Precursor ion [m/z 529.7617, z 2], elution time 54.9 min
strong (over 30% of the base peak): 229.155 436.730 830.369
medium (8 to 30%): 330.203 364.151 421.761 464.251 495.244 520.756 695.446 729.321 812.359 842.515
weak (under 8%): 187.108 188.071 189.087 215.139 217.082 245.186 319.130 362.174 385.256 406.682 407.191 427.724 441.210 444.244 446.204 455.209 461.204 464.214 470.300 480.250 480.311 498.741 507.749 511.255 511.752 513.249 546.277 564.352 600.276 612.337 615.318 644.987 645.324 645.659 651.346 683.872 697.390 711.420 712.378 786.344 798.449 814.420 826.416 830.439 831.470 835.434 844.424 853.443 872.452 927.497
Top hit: HFDISETPI (0.99)
PTMs: none; Molecular formula: C48H71N11O16; Calculated mass: 1057.5080 Da; Precursor mass error: +0.8 ppm; Neutral mass: 1057.509 Da
Annotated peaks: {"229.16": "y2", "330.20": "y3", "546.28": "y5", "513.25": "b4", "600.28": "b5", "729.32": "b6", "830.37": "b7", "464.21": "b8²⁺", "812.36": "b7-H2O", "406.68": "b7-H2O²⁺", "455.21": "b8-H2O²⁺", "520.76": "precursor-H2O²⁺"}
Probably co-isolated: SEFPKPQIL, 2+, precursor 529.80. Ions: b2 217.08, y2 245.19, b3 364.15, b4 461.20, y4 470.30, y6 695.45, y7 842.52, b8 927.50

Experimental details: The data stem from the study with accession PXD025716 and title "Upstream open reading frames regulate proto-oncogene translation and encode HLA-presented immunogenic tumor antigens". The sample derives from Homo sapiens. Immunopeptidome study searching for HLA class I ligands derived from upstream open reading frames (uORFs) in malignant and benign tissues to find tumor-associated antigens. This deposit holds only benign CD34-enriched hematopoietic progenitor cells from five donors, each measured in 3 to 5 technical replicate injections. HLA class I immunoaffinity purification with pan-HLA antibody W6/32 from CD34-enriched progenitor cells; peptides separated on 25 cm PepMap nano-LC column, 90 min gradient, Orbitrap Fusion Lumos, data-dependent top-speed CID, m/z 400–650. Which protease was used? None; the peptides were measured undigested. Acquired with CID fragmentation.